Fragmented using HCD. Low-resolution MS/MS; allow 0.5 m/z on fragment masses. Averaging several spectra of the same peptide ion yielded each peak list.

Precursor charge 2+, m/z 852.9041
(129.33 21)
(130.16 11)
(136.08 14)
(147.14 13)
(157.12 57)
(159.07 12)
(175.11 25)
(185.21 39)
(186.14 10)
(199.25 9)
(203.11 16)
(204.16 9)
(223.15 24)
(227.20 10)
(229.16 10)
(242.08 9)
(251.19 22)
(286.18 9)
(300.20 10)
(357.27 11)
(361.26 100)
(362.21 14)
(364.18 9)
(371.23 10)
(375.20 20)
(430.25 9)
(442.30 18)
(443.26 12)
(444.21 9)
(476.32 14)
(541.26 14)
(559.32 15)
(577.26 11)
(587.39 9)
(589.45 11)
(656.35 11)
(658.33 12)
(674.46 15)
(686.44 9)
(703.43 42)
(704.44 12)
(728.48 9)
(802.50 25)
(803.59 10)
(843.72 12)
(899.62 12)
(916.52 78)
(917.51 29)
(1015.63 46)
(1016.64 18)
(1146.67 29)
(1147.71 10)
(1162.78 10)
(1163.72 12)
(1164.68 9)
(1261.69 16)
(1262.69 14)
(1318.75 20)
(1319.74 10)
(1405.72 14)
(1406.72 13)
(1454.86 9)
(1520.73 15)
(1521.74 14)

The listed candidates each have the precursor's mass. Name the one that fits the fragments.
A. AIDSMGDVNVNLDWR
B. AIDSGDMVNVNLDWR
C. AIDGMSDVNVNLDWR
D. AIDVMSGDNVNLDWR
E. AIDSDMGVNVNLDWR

AIDSGDMVNVNLDWR, choice B.

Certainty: confident, 99%
Marked peaks: 157.12 is a2; 159.07 is Imm-W; 175.11 is y1; 185.21 is b2; 300.20 is b3; 361.26 is y2; 362.21 is y2 isotope; 476.32 is y3; 541.26 is b6-18; 559.32 is b6; 589.45 is y4; 686.44 is y5-17; 703.43 is y5; 704.44 is y5 isotope; 802.50 is y6; 803.59 is y6 isotope; 916.52 is y7; 917.51 is y7 isotope; 1015.63 is y8; 1016.64 is y8 isotope; 1146.67 is y9; 1147.71 is y9 isotope; 1261.69 is y10; 1262.69 is y10 isotope; 1318.75 is y11; 1319.74 is y11 isotope; 1405.72 is y12; 1406.72 is y12 isotope; 1520.73 is y13; 1521.74 is y13 isotope